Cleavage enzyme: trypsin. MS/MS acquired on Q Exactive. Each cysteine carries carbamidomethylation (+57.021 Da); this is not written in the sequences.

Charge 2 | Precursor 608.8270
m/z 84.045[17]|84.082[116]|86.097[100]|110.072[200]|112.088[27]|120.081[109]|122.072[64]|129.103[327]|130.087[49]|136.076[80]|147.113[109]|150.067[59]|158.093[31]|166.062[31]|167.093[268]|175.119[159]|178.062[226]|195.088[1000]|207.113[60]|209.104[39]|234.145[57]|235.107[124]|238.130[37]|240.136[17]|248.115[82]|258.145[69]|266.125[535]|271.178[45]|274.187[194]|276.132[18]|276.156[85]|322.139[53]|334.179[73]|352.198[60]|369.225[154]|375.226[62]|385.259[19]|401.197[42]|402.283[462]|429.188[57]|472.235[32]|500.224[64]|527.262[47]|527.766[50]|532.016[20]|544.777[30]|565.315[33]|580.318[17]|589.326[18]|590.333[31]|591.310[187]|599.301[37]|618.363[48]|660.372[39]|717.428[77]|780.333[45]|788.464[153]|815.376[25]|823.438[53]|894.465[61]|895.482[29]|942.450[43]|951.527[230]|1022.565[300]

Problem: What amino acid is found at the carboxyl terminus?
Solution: It is lysine (K).

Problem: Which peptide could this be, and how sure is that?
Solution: GHAYAVTDVRK (0.99)

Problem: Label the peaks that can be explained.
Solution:
m/z 84.082: imm. K-NH3
m/z 110.072: imm. H
m/z 112.088: imm. R-NH3
m/z 129.103: y1-H2O
m/z 130.087: y1-NH3
m/z 136.076: imm. Y
m/z 147.113: y1
m/z 167.093: a2
m/z 195.088: b2
m/z 207.113: internal AY-CO
m/z 209.104: internal HA
m/z 235.107: internal AY
m/z 238.130: a3
m/z 248.115: b3-H2O
m/z 266.125: b3
m/z 334.179: internal YAV
m/z 385.259: y3-NH3
m/z 401.197: a4
m/z 402.283: y3
m/z 429.188: b4
m/z 472.235: a5
m/z 500.224: b5
m/z 527.262: b10-NH3^2+
m/z 527.766: b10-NH3^2+ iso1
m/z 580.318: y10^2+
m/z 618.363: y5
m/z 717.428: y6
m/z 788.464: y7
m/z 815.376: b8
m/z 951.527: y8
m/z 1022.565: y9

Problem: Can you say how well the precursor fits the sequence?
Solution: A theoretical m/z of 608.8253 puts the error at +2.8 ppm.

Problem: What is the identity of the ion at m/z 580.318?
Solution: You are looking at y10^2+ at m/z 580.318, which corresponds to the last 10 residues (HAYAVTDVRK), charge 2+.